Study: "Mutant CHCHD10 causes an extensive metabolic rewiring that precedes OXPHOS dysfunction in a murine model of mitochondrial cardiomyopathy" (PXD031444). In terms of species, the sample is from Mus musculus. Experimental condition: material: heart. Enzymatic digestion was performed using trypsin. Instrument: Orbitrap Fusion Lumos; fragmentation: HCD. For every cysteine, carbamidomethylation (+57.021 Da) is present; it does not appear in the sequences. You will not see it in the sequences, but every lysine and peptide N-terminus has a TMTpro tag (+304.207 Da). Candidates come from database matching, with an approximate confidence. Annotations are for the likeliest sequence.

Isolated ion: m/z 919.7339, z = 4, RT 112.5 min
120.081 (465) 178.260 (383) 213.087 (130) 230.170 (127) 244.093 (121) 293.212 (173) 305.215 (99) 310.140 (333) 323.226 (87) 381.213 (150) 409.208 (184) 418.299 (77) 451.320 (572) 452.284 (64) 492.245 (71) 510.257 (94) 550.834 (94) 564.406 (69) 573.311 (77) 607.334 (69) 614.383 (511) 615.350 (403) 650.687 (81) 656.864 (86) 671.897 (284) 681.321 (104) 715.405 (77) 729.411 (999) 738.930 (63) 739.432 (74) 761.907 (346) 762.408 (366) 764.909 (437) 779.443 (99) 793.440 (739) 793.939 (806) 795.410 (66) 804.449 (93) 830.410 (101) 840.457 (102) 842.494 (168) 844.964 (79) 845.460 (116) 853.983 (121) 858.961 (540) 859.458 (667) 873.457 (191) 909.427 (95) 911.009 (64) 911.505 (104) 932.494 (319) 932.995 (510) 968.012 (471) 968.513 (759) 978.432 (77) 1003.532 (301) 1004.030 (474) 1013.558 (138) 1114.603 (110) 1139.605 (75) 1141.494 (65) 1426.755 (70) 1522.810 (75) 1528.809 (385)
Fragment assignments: 451.32 is y1, 614.38 is y2, 729.41 is y3, 842.49 is y4, 1013.56 is y6, 1114.60 is y7, 1522.81 is y11, 761.91 is y11 2+, 452.28 is b1, 550.83 is b4 2+, 615.35 is b5 2+, 671.90 is b6 2+, 793.44 is b8 2+, 858.96 is b9 2+, 932.49 is b10 2+, 968.01 is b11 2+, 1003.53 is b12 2+, 213.09 is int. PD, 244.09 is int. DQ, 310.14 is int. PPD, 409.21 is int. PPDV, 510.26 is int. PPDVT, 120.08 is immonium F, 305.22 is tag ion, 762.41 is y11 2+ M+1, 793.94 is b8 2+ M+1, 859.46 is b9 2+ M+1, 933.00 is b10 2+ M+1, 968.51 is b11 2+ M+1, 1004.03 is b12 2+ M+1
Hits: {"FSKEEIDQMFAAFPPDVTGNLDYK at M+1": "80%"}
Neutral mass: 3674.906 Da (M+1 peak)